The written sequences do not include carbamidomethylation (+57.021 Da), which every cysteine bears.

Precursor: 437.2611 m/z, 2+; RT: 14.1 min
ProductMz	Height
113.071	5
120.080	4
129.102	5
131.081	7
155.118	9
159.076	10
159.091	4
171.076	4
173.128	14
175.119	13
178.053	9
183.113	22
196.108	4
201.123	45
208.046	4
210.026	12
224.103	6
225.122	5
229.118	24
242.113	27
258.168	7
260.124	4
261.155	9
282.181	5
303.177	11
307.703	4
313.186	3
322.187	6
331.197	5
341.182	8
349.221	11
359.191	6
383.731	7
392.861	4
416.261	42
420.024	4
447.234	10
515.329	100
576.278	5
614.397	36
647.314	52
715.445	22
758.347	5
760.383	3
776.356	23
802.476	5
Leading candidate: ASTVVIQR
Confidence: near certain
Other contenders: none
Chemical formula: C37H68N12O12 | Monoisotopic mass: 872.5080 Da | Precursor error: -0.4 ppm | Bonds covered: 7 of 7 | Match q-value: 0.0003 | Observed mass: 872.508 Da | Order taken from the database: none
What each peak is:
| m/z | ion |
|---|---|
| 131.08 | a2 |
| 159.08 | b2 |
| 173.13 | int(TV-CO) |
| 175.12 | y1 |
| 183.11 | int(TV-H2O) |
| 201.12 | int(TV) |
| 242.11 | b3-H2O |
| 258.17 | y4 2+ |
| 260.12 | b3 |
| 303.18 | y2 |
| 307.70 | y5 2+ |
| 331.20 | a4 |
| 341.18 | b4-H2O |
| 349.22 | y6-H2O 2+ |
| 359.19 | b4 |
| 416.26 | y3 |
| 515.33 | y4 |
| 614.40 | y5 |
| 715.45 | y6 |
| 802.48 | y7 |

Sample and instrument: Experimental condition: material: biological traces on historical clothing; extract: SDS-PAGE single band, trypsin digest. The peptides result from digestion with trypsin. Instrument of acquisition: Orbitrap Astral.